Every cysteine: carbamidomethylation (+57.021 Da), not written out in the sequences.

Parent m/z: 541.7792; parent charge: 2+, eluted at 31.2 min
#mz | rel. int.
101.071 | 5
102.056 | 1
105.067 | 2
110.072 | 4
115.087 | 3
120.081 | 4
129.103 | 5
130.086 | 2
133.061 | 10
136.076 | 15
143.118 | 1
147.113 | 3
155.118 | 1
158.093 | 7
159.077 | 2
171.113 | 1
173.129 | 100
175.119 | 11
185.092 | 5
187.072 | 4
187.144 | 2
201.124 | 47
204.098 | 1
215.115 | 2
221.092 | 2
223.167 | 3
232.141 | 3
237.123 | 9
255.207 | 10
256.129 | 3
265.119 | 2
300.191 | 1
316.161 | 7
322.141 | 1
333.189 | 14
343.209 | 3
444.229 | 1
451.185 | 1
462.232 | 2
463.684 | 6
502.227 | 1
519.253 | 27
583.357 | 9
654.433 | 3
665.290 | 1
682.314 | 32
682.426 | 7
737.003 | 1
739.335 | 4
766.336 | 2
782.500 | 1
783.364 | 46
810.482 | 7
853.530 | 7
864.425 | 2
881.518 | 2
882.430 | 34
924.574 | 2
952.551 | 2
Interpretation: SIVTYGETGR [almost certain]
PTMs: none; Chemical formula: C46H75N13O17; Calculated mass: 1081.5404 Da; Precursor mass error: +3.2 ppm; Backbone bonds with an ion: 8 of 9; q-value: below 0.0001; Precursor neutral mass: 1081.544 Da
Matched peaks: 173.129 (a2); 201.124 (b2); 783.364 (y7); 882.430 (y8); 682.314 (y6); 519.253 (y5); 136.076 (imm(Y)); 333.189 (y3); 175.119 (y1); 237.123 (internal-TY-CO); 316.161 (y3-NH3); 158.093 (y1-NH3); 187.072 (internal-GE); 232.141 (y2); 159.077 (internal-TG); 864.425 (y8-H2O); 215.115 (y2-NH3); 766.336 (y7-NH3); 265.119 (internal-TY); 462.232 (y4); 221.092 (internal-YG); 665.290 (y6-NH3); 300.191 (b3); 322.141 (internal-TYG); 451.185 (internal-TYGE); 102.056 (imm(E)); 502.227 (y5-NH3)

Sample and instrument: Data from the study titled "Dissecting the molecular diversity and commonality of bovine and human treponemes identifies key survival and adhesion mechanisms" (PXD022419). Proteins were subjected to digestion with trypsin. Data acquired on Q Exactive.